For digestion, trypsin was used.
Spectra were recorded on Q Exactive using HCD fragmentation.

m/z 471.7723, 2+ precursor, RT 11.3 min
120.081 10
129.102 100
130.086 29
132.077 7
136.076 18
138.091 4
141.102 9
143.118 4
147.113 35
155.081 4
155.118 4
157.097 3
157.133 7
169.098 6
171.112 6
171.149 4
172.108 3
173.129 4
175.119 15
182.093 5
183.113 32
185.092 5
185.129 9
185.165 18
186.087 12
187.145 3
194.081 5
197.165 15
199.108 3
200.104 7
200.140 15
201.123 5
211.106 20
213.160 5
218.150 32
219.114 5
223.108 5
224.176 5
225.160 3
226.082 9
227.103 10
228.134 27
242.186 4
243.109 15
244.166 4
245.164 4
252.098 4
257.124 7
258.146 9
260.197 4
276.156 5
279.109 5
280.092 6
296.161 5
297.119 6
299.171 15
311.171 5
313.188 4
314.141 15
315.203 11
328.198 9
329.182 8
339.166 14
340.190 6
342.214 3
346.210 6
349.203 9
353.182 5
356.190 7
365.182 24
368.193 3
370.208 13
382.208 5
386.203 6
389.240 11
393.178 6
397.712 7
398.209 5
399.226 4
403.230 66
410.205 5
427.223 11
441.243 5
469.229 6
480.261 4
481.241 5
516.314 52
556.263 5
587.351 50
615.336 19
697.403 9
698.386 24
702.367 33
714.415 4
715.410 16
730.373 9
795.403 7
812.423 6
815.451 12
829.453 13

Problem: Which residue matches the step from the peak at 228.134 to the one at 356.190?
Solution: Peak-to-peak difference 128.056; matches glutamine (Q), residue mass 128.059.

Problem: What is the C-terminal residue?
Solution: Lysine, symbol K.

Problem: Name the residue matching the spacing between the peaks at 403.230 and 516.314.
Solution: Gap: 113.084 | Match: leucine or isoleucine (L/I) | Residue mass: 113.084

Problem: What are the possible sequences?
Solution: LNQAIGQAK, high

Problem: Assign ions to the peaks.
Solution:
- 147.113: y1
- 218.150: y2
- 346.210: y3
- 403.230: y4
- 516.314: y5
- 587.351: y6
- 715.410: y7
- 829.453: y8
- 228.134: b2
- 356.190: b3
- 129.102: y1-H2O
- 130.086: y1-NH3
- 201.123: y2-NH3
- 329.182: y3-NH3
- 386.203: y4-NH3
- 698.386: y7-NH3
- 812.423: y8-NH3
- 211.106: b2-NH3
- 339.166: b3-NH3
- 410.205: b4-NH3
- 200.140: a2
- 328.198: a3
- 257.124: internal GQA
- 299.171: internal IGQ
- 313.188: internal QAI
- 370.208: internal QAIG

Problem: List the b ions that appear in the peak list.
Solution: b2 and b3.